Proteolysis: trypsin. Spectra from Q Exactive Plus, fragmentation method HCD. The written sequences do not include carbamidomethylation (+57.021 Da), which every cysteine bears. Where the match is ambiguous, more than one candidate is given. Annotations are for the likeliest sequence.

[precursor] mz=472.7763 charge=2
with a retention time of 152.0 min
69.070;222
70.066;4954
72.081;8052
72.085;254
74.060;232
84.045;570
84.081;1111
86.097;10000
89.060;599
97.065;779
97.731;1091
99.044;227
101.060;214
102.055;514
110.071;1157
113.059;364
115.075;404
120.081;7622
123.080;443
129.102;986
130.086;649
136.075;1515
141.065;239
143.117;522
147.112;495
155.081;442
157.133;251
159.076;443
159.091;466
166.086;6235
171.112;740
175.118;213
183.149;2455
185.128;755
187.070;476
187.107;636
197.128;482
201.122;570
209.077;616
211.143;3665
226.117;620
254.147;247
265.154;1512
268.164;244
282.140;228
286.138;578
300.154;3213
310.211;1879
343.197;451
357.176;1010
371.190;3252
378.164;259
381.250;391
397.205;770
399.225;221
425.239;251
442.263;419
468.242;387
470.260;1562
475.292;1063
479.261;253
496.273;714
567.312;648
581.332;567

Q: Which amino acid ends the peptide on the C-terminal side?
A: The residue is phenylalanine (F).

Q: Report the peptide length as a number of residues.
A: 9 residues in total.

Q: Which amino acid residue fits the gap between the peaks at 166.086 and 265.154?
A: That is a gap of 99.068, so it matches valine (V) (residue mass 99.068).

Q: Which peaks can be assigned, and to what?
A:
y(1): 166.086
y(2): 265.154
y(4): 475.292
b(2): 187.070
b(3): 300.154
b(4): 371.190
b(5): 470.260
b(6): 567.312
b(3)-H2O: 282.140
a(2): 159.076
a(4): 343.197
a(5): 442.263
internal-AV-CO: 143.117
internal-IA-CO: 157.133
internal-AV: 171.112
internal-PL-CO: 183.149
internal-IA: 185.128
internal-VP: 197.128
internal-PL: 211.143
internal-AVP: 268.164
internal-VPL: 310.211
internal-IAVP: 381.250
internal-DIAV: 399.225
imm(P): 70.066
imm(V): 72.081
imm(L/I): 86.097
imm(F): 120.081

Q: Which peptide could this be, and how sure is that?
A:
  ADIAVPLVF | 99%

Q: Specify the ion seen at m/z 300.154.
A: The annotation at m/z 300.154 is b(3), which stands for the first 3 residues (ADI), charge 1+.

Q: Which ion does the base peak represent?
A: mz=86.097; ion=imm(L/I); description=the immonium ion of leucine or isoleucine

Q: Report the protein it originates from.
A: Microtubule-associated protein 6 (Map6, Q7TSJ2), residues 22 to 30.